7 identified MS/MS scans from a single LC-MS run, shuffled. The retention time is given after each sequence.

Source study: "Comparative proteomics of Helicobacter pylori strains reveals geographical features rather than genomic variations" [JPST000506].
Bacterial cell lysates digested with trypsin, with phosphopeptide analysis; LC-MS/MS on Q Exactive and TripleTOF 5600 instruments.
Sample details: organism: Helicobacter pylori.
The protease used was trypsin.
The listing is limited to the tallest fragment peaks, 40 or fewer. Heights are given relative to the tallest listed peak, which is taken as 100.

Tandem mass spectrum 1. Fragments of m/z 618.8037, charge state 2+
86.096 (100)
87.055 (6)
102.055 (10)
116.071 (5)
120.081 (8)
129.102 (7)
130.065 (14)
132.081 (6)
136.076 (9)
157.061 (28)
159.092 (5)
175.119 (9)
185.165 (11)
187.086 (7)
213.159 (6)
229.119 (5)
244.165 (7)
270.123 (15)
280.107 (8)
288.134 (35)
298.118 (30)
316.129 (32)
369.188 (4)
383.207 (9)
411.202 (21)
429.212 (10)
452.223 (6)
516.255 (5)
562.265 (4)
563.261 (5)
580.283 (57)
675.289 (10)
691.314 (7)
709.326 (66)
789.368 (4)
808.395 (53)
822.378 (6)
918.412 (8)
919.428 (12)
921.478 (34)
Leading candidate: EWLVEGANYR, 0.99
Annotated peaks: y1 (175.119), y3 (452.223), y5 (580.283), y6 (709.326), y7 (808.395), y8 (921.478), b2 (316.129), b3 (429.212), y5-NH3 (563.261), y6-H2O (691.314), b2-H2O (298.118), b3-H2O (411.202), a1 (102.055), a2 (288.134), internal LV-CO (185.165), internal LV (213.159), internal VE (229.119), imm. L/I (86.096), imm. N (87.055), imm. Y (136.076), imm. W (159.092)
Eluted at 52.0 min

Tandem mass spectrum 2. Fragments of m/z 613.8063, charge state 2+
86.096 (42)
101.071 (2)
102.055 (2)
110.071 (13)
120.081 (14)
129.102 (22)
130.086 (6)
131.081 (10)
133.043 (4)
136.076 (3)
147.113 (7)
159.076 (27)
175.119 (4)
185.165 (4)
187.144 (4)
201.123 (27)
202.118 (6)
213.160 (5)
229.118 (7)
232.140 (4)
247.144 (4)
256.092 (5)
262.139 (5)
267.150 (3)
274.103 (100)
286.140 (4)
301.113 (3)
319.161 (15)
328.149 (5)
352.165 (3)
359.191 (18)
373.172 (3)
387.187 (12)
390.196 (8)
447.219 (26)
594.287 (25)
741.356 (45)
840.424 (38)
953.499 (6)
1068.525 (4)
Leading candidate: TGDIVFFGAGDK, 0.99
Annotated peaks: y1 (147.113), y2 (262.139), y3 (319.161), y4 (390.196), y5 (447.219), y6 (594.287), y7 (741.356), y8 (840.424), y9 (953.499), y10 (1068.525), b2 (159.076), b3 (274.103), b4 (387.187), y1-H2O (129.102), y1-NH3 (130.086), y4-NH3 (373.172), b3-H2O (256.092), a2 (131.081), a4 (359.191), internal IV-CO (185.165), internal DI-CO (201.123), internal IV (213.160), internal DI (229.118), internal VF (247.144), internal GDI (286.140), internal GAGD (301.113), internal FFG (352.165), imm. L/I (86.096), imm. F (120.081)
Eluted at 81.7 min

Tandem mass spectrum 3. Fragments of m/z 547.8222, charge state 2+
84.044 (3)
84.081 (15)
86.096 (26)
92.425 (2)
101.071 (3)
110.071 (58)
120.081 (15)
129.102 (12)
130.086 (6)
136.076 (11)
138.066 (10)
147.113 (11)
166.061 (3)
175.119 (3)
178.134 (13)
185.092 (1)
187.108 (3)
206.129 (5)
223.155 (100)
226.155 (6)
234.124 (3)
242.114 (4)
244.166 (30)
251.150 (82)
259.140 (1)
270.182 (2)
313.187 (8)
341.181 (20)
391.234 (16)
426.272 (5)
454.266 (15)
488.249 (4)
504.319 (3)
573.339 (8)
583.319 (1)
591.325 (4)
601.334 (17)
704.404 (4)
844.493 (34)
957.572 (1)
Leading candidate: HLPSGVIFPK, 0.99
Annotated peaks: y1 (147.113), y2 (244.166), y3 (391.234), y4 (504.319), y8 (844.493), y9 (957.572), b2 (251.150), b6 (591.325), b7 (704.404), y1-H2O (129.102), y1-NH3 (130.086), y2-H2O (226.155), a2 (223.155), internal PS (185.092), internal PSG (242.114), internal GVI (270.182), internal PSGV (341.181), internal PSGVI (454.266), internal PSGVIF (601.334), imm. K-NH3 (84.081), imm. L/I (86.096), imm. H (110.071), imm. F (120.081)
Eluted at 7.5 min

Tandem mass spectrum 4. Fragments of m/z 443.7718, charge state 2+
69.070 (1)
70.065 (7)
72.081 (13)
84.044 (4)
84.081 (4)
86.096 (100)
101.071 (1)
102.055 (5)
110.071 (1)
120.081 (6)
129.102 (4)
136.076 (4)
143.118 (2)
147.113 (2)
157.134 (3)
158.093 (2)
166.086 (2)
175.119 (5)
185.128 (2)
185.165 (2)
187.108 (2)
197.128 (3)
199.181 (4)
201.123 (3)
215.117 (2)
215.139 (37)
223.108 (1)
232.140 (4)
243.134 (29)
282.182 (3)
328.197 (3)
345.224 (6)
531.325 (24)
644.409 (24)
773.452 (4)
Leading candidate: LEISVLGR, 0.99
Annotated peaks: y1 (175.119), y2 (232.140), y3 (345.224), y5 (531.325), y6 (644.409), y7 (773.452), b2 (243.134), y1-NH3 (158.093), y2-NH3 (215.117), y3-NH3 (328.197), a2 (215.139), internal SV (187.108), internal IS (201.123), imm. V (72.081), imm. E-H2O (84.044), imm. L/I (86.096), imm. E (102.055)
Eluted at 48.8 min

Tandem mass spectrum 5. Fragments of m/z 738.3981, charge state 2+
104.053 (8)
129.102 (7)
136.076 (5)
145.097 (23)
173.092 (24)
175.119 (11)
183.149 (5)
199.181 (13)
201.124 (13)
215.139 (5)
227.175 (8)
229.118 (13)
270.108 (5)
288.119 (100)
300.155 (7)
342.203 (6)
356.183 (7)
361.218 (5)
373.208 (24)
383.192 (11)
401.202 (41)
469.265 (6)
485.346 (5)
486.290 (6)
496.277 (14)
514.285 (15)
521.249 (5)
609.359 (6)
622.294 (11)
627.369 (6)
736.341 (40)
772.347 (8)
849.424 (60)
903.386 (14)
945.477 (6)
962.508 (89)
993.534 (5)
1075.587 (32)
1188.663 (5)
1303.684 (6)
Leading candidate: TADLILINTC[+57.0215]SVR, 0.99
Annotated peaks: y1 (175.119), y3 (361.218), y4 (521.249), y5 (622.294), y6 (736.341), y7 (849.424), y8 (962.508), y9 (1075.587), y10 (1188.663), y11 (1303.684), b2 (173.092), b3 (288.119), b4 (401.202), b5 (514.285), b6 (627.369), y8-NH3 (945.477), b3-H2O (270.108), b4-H2O (383.192), b5-H2O (496.277), b6-H2O (609.359), a2 (145.097), a4 (373.208), a5 (486.290), internal LI-CO (199.181), internal DL-CO (201.124), internal LI (227.175), internal DL (229.118), internal ADL (300.155), internal DLI (342.203)
Eluted at 84.4 min

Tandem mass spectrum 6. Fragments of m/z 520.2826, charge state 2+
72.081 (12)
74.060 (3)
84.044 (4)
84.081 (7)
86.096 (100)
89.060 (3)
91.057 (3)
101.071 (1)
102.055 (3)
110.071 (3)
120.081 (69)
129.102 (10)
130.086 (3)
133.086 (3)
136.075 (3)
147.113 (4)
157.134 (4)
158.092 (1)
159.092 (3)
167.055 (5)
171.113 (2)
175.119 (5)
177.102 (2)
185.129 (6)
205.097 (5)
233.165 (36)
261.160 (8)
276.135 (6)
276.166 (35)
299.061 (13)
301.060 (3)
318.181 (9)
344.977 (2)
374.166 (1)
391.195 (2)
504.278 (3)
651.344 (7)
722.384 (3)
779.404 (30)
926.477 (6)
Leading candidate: LFGAFIDTR, 0.99
Annotated peaks: y1 (175.119), y2 (276.166), y3 (391.195), y4 (504.278), y5 (651.344), y6 (722.384), y7 (779.404), y8 (926.477), b2 (261.160), b3 (318.181), y1-NH3 (158.092), y3-NH3 (374.166), a2 (233.165), internal FG-CO (177.102), internal FG (205.097), internal FGA (276.135), imm. T (74.060), imm. L/I (86.096), imm. F (120.081)
Eluted at 99.0 min

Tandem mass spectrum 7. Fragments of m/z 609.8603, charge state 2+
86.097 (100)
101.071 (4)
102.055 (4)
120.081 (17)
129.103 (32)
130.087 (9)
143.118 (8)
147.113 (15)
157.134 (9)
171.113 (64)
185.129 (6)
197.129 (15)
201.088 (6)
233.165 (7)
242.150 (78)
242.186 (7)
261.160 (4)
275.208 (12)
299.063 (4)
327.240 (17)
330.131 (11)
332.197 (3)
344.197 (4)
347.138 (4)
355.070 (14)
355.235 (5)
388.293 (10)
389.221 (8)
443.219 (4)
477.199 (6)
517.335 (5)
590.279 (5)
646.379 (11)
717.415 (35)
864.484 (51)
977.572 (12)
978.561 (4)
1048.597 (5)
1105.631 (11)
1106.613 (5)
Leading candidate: LGALFAEELKK, 0.99
Annotated peaks: y1 (147.113), y2 (275.208), y3 (388.293), y4 (517.335), y5 (646.379), y6 (717.415), y7 (864.484), y8 (977.572), y9 (1048.597), y10 (1105.631), b2 (171.113), b3 (242.150), b4 (355.235), y1-H2O (129.103), y1-NH3 (130.087), a2 (143.118), a4 (327.240), internal AL-CO (157.134), internal AL (185.129), internal AE (201.088), internal LF-CO (233.165), internal LK (242.186), internal LF (261.160), internal AEE (330.131), internal ALF (332.197), internal GALF (389.221), internal AEEL (443.219), internal FAEE (477.199), imm. L/I (86.097), imm. E (102.055), imm. F (120.081), y8 isotope (978.561)
Eluted at 39.8 min